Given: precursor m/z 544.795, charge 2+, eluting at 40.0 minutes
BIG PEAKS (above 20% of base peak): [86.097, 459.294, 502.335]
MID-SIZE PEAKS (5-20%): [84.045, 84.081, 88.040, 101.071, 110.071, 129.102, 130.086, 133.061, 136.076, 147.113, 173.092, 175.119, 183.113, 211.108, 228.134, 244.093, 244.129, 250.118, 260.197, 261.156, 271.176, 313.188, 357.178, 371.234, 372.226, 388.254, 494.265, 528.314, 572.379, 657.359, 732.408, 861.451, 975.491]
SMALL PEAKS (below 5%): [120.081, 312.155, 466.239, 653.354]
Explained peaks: 84.05: imm E-H2O, 84.08: imm K-NH3, 86.10: imm L/I, 101.07: imm Q, 129.10: y1-H2O, 130.09: y1-NH3, 147.11: y1, 211.11: b2-NH3, 228.13: b2, 244.09: internal-NE, 260.20: y2, 313.19: internal-IAQ, 357.18: b3, 388.25: y3, 459.29: y4, 572.38: y5, 732.41: y6, 861.45: y7, 975.49: y8
Likeliest peptide: INEC[+57.0215]IAQLK
Est. probability: 0.99
Alternative assignments: none
Calculated monoisotopic mass: 1087.5696 Da; Bonds covered: 8 of 8

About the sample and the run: Taxon: Homo sapiens. Conditions of this sample: strain: U2OS; treatment: hydroxyurea; time: 2 h; extract: His10-SUMO-2 conjugate purification (denaturing). The protease used was trypsin. Fragmentation was carried out by HCD.